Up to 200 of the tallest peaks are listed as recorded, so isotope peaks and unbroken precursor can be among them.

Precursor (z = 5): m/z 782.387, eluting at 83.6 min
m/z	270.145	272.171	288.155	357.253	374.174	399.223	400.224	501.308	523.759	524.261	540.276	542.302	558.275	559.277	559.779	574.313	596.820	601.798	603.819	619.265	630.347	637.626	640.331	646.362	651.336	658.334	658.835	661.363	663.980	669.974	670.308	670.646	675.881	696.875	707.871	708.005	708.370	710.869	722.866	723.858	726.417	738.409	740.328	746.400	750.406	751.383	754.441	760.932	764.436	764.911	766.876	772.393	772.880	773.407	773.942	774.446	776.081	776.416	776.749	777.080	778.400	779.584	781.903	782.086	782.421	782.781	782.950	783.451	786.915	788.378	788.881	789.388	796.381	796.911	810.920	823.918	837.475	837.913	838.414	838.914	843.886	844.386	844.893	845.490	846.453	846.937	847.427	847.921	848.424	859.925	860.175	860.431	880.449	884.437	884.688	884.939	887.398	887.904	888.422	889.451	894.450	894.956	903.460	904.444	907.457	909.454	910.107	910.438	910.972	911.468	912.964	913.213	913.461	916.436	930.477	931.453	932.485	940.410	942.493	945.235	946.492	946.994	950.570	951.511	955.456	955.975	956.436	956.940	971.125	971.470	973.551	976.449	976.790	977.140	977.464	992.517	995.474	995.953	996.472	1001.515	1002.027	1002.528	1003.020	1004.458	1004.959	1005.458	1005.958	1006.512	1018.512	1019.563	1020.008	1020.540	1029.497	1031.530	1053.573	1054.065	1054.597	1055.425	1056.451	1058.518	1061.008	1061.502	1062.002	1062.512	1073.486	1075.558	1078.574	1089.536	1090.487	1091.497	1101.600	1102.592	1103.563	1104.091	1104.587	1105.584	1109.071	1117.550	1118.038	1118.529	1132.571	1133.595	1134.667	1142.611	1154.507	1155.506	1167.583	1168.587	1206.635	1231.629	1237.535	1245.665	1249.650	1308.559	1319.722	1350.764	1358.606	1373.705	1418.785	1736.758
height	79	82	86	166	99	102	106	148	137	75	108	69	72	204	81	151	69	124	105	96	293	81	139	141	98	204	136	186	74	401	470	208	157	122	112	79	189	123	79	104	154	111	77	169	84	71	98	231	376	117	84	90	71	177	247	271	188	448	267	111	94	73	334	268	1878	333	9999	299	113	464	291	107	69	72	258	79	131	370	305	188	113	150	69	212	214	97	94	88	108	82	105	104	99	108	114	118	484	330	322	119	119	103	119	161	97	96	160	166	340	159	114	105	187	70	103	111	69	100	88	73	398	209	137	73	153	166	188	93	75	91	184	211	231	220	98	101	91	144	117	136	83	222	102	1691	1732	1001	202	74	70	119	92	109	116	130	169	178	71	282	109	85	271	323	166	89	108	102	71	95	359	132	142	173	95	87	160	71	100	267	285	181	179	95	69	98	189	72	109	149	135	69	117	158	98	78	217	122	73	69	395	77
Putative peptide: MEIVDHALHALTDEVIIPHSGWEREPNEDC[Propionamide]KPR [90%]
Mods: propionamide on C30
Chemical formula: C169H263N49O54S2
Calculated monoisotopic mass: 3906.8781 Da
Matched intensity: 24%
Bonds covered: 14 of 32
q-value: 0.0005
Organism: Homo sapiens
Neutral mass: 3906.899 Da
Ions assigned:
| m/z | ion |
|---|---|
| 272.171 | y2 |
| 374.174 | b3 |
| 523.759 | b9^2+ |
| 524.261 | b9^2+ isotope |
| 559.277 | b10^2+ |
| 559.779 | b10^2+ isotope |
| 574.313 | y4 |
| 637.626 | y15^3+ |
| 669.974 | y16^3+ |
| 670.308 | y16^3+ isotope |
| 670.646 | y16^3+ 2nd isotope |
| 723.858 | b13^2+ |
| 788.378 | b14^2+ |
| 788.881 | b14^2+ isotope |
| 789.388 | b14^2+ 2nd isotope |
| 837.913 | b15^2+ |
| 838.414 | b15^2+ isotope |
| 838.914 | b15^2+ 2nd isotope |
| 843.886 | y13^2+ |
| 844.386 | y13^2+ isotope |
| 844.893 | y13^2+ 2nd isotope |
| 887.398 | y14^2+ |
| 887.904 | y14^2+ isotope |
| 894.450 | b16^2+ |
| 894.956 | b16^2+ isotope |
| 909.454 | b8 |
| 995.953 | y16-NH3^2+ |
| 1004.458 | y16^2+ |
| 1004.959 | y16^2+ isotope |
| 1005.458 | y16^2+ 2nd isotope |
| 1005.958 | y16^2+ 3rd isotope |
| 1061.008 | y17^2+ |
| 1061.502 | y17^2+ isotope |
| 1062.002 | y17^2+ 2nd isotope |
| 1062.512 | y17^2+ 3rd isotope |
| 1117.550 | b10 |

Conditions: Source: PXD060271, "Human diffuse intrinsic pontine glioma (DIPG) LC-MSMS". Species of origin: Homo sapiens. Proteins were subjected to digestion with trypsin. MS/MS on Q Exactive HF, fragmentation by HCD.